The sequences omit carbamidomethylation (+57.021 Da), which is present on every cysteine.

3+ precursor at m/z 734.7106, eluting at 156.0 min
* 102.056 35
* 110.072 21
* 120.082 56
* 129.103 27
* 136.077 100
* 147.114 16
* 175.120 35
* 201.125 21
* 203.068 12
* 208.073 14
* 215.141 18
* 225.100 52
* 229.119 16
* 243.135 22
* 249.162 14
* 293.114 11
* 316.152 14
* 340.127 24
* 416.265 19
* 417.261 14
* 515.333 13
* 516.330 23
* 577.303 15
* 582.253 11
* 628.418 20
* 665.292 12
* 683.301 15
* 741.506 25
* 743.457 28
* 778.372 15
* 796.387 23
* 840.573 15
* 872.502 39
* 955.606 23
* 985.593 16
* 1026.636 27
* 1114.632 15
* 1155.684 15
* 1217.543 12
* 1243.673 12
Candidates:
* SHDLETLYEEIENLVNKR, probability 99%
Formula: C95H152N26O34 | Calculated mass: 2201.0964 Da | Precursor mass error: +6.1 ppm | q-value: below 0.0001 | From protein: Large ribosomal subunit protein mL50 (CAALFM_C112280CA, Q5A3N5)
Annotation:
102.056	Imm-E
110.072	Imm-H
136.077	Imm-Y
175.120	y1
201.125	DL-CO internal
215.141	TL internal
225.100	b2
229.119	DL internal
243.135	LE internal
293.114	YE internal
340.127	b3
417.261	y3
516.330	y4
582.253	b5
665.292	b6-H2O
683.301	b6
743.457	y6
778.372	b7-H2O
796.387	b7
872.502	y7
985.593	y8
1114.632	y9
1217.543	b10
1243.673	y10

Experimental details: Species of origin: Candida albicans. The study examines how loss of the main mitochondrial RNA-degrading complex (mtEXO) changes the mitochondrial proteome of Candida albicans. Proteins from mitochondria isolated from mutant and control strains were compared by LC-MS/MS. Conditions of this sample: material: isolated mitochondria; extract: FASP trypsin digest. Digestion protease: trypsin. Note that the data were acquired on LTQ Orbitrap Elite with HCD fragmentation.